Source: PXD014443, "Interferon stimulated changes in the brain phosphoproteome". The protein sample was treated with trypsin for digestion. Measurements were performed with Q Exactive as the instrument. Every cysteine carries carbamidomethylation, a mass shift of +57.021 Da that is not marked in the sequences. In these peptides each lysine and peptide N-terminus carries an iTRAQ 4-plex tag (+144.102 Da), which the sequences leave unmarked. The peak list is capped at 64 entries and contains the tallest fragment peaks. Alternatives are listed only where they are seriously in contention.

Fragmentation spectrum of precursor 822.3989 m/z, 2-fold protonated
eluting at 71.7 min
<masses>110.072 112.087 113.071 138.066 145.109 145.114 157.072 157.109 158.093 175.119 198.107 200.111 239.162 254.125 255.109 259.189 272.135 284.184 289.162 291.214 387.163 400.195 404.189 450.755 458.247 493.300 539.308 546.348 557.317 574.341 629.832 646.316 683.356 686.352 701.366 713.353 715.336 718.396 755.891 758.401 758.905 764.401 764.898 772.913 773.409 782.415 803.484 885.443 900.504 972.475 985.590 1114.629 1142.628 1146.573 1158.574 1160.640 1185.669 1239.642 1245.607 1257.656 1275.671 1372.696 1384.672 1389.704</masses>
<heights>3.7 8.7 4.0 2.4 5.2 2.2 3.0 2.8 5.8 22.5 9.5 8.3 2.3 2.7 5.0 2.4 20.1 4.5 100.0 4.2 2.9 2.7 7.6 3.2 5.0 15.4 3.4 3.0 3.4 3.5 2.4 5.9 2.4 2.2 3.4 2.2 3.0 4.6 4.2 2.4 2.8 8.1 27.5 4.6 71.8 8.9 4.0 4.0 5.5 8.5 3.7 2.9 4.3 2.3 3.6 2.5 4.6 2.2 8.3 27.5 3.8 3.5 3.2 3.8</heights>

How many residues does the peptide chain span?
Peptide length = 13 residues.

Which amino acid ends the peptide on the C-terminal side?
Arginine (R)

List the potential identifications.
RSSVSGIS[Phospho]LEDNR (0.99)

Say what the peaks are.
112.087: Imm-R-NH3; 145.109: cleaved tag; 157.109: y1-H2O; 158.093: y1-NH3; 175.119: y1; 272.135: y2-NH3; 289.162: y2; 387.163: y3-NH3; 404.189: y3; 450.755: b8-H3PO4++; 458.247: b3-NH3; 546.348: a4; 557.317: b4-NH3; 574.341: b4; 646.316: y5; 686.352: b12-H3PO4++; 701.366: b6-NH3; 715.336: y6-H3PO4; 718.396: b6; 773.409: precursor-H3PO4++; 885.443: y8-H3PO4; 900.504: b8-H3PO4; 972.475: y9-H3PO4; 1142.628: b10-H3PO4; 1158.574: y11-H3PO4; 1245.607: y12-H3PO4; 1257.656: b11-H3PO4